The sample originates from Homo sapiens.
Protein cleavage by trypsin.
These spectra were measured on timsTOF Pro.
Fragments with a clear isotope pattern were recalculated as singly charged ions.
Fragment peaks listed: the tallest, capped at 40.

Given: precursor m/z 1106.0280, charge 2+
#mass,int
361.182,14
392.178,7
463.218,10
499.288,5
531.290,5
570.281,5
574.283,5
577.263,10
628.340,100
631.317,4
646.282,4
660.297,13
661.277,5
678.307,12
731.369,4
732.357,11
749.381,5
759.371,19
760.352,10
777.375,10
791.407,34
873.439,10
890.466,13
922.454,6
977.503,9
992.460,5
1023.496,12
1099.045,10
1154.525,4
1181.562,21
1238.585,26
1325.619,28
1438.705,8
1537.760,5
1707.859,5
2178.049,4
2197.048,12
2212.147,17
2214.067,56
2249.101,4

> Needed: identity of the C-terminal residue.
Arginine, written R.

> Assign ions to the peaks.
361.182 is y3 | 531.290 is y5 | 628.340 is y6 | 791.407 is y7 | 922.454 is y8 | 1023.496 is y9 | 1181.562 is y11 | 1238.585 is y12 | 1325.619 is y13 | 1438.705 is y14 | 1537.760 is y15 | 392.178 is b3 | 463.218 is b4 | 577.263 is b5

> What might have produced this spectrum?
DLYANN(-nh3)VLSGGTTMYPGIADR (confidence 85%) / DLYAN(-nh3)NVLSGGTTMYPGIADR (confidence 5%)

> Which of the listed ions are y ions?
y3, y5, y6, y7, y8, y9, y11, y12, y13, y14 and y15.